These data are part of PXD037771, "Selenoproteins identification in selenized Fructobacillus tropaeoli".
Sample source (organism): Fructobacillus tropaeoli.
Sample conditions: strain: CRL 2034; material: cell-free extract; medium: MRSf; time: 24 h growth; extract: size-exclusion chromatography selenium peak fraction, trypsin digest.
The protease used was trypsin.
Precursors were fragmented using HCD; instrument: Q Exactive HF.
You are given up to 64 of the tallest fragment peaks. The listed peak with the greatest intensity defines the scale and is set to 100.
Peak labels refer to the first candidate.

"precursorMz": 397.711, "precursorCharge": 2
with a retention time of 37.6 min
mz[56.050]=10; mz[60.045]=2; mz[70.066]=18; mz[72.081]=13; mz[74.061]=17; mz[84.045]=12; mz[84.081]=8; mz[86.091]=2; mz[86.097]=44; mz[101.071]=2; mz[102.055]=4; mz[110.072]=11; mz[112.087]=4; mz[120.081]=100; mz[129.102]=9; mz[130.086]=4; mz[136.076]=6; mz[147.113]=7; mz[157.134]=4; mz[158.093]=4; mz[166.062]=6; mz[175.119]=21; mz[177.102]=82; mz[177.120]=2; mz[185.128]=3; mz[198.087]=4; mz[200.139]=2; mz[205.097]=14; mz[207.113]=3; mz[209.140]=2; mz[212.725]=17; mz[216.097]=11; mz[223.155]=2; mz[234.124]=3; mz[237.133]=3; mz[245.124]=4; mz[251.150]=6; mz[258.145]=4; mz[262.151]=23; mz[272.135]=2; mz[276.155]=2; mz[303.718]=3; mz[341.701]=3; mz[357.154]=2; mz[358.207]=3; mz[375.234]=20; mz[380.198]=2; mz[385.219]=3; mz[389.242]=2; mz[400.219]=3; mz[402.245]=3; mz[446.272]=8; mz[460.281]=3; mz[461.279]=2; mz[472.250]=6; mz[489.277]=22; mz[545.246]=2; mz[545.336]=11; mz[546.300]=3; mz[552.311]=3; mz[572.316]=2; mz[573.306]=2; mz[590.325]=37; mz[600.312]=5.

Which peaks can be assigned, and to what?
| m/z | ion |
|---|---|
| 60.05 | immonium S |
| 74.06 | immonium T |
| 86.10 | immonium L/I |
| 112.09 | immonium R-NH3 |
| 120.08 | immonium F |
| 158.09 | y1-NH3 |
| 175.12 | y1 |
| 177.10 | a2 |
| 198.09 | internal TN-H2O |
| 205.10 | b2 |
| 216.10 | internal TN |
| 245.12 | y2-NH3 |
| 262.15 | y2 |
| 358.21 | y3-NH3 |
| 375.23 | y3 |
| 472.25 | y4-NH3 |
| 489.28 | y4 |
| 572.32 | y5-H2O |
| 590.33 | y5 |

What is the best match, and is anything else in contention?
GFTNISR
Probability correct: 0.99

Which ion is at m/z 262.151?
At m/z 262.151 the ion is y2, which denotes the last 2 residues (SR), charge 1+.

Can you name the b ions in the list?
b2.

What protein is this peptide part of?
Large ribosomal subunit protein uL15 (rplO, A0ABM9MYD0), residues 63 to 69.